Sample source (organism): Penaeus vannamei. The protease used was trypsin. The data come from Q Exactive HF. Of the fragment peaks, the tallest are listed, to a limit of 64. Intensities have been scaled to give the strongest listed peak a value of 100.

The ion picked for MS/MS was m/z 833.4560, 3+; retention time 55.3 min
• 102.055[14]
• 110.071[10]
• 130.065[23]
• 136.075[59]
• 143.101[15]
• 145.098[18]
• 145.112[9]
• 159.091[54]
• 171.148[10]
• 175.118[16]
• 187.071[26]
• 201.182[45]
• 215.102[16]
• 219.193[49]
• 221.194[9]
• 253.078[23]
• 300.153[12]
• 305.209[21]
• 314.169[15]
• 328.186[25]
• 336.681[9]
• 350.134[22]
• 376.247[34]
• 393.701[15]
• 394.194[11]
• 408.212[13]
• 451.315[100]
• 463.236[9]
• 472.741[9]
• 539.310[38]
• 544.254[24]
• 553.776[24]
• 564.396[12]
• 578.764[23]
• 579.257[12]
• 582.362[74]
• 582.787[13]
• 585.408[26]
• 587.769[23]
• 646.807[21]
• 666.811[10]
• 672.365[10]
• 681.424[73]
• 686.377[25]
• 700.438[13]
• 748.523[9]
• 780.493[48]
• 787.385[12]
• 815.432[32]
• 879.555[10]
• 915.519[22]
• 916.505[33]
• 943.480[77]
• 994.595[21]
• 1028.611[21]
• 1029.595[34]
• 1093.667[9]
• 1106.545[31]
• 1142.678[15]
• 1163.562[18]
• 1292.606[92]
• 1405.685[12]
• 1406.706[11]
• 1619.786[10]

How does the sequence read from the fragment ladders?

Given a precursor m/z of 833.4560 and a charge of 3+, the neutral mass equals 2497.346 Da.

y ions read from the C-terminal end; the starting point is water plus a proton (19.018):
y1 451.315: +432.297 = K(+304.21)
y2 582.362: +131.047 = M
y3 681.424: +99.062 = V
y4 780.493: +99.069 = V
y5 879.555: +99.062 = V
y6 994.595: +115.040 = D
y7 1093.667: +99.072 = V
The last y ion falls 1404.69 short of MH+, which corresponds to a gap of unknown composition

b series (read from the N-terminus; start 1.007, a proton):
b1 376.247: +375.240 = A with the terminal +304.21
b2 539.310: +163.063 = Y
b3 686.377: +147.067 = F
b4 815.432: +129.055 = E
b5 943.480: +128.048 = Q
b6 1106.545: +163.065 = Y
b7 1163.562: +57.017 = G
b8 1292.606: +129.044 = E
b9 1405.685: +113.079 = L/I
b11 1619.786: +214.101 = perhaps D + V (order unknown)

Match = [iTRAQ8plex]-AYFEQYGEIVDVVVMK[iTRAQ8plex], mass (calc.) = 2497.339 Da. These steps cannot tell L from I.

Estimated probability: 99%
Fragment matches: y1 (451.315), y2 (582.362), y3 (681.424), y4 (780.493), y5 (879.555), y6 (994.595), y7 (1093.667), b1 (376.247), b2 (539.310), b3 (686.377), b4 (815.432), b5 (943.480), b6 (1106.545), b7 (1163.562), b8 (1292.606), b9 (1405.685), b11 (1619.786), int GE (187.071), int VD (215.102), int GEI (300.153), int VDV (314.169), int IVD (328.186), int YGE (350.134), immonium E (102.055), immonium Y (136.075), whole tag (305.209)